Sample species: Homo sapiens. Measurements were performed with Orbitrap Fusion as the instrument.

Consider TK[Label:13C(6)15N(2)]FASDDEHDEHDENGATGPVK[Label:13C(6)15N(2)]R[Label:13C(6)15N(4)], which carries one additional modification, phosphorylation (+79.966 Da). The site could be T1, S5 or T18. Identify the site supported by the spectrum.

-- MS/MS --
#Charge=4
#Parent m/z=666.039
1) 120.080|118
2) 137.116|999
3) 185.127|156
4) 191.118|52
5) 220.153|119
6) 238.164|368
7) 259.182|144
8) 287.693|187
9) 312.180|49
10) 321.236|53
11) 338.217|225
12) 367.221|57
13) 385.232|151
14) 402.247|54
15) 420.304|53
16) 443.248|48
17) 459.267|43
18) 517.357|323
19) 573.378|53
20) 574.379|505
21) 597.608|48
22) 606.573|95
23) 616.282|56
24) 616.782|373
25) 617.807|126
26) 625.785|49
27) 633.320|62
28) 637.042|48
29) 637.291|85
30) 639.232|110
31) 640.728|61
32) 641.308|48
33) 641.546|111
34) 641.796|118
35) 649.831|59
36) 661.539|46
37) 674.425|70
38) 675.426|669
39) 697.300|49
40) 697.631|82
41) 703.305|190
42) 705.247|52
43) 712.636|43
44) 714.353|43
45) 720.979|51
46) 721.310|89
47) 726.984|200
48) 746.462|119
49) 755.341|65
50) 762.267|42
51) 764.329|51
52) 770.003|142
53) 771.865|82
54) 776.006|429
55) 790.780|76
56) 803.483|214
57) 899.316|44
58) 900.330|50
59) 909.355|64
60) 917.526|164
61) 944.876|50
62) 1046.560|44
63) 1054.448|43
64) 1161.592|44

Modified at S5: TK[Label:13C(6)15N(2)]FAS[Phospho]DDEHDEHDENGATGPVK[Label:13C(6)15N(2)]R[Label:13C(6)15N(4)]. Judged by b(2) at 238.164 and b(3) at 385.232, the fit is to S5 and not to T1. What is seen for y(6)++ at 338.217, y(6) at 675.426 and y(8) at 803.483 fits S5 and does not fit T18.

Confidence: confident, 98%
Fragment matches:
mz,ion
185.13,y(1)
321.24,y(2)
420.30,y(3)
517.36,y(4)
259.18,y(4)++
574.38,y(5)
287.69,y(5)++
675.43,y(6)
338.22,y(6)++
746.46,y(7)
803.48,y(8)
402.25,y(8)++
917.53,y(9)
459.27,y(9)++
1046.56,y(10)
1161.59,y(11)
649.83,y(12)++
714.35,y(13)++
771.87,y(14)++
238.16,b(2)
385.23,b(3)
639.23,b(16)+++
1054.45,y(19)-H3PO4++
220.15,b(2)-H2O
367.22,b(3)-H2O
755.34,b(7)-H3PO4
909.36,b(16)-H3PO4++
944.88,b(17)-H3PO4++
641.55,parent-H3PO4++++
661.54,parent-H2O++++
120.08,immonium F
641.80,parent-H3PO4++++ M+1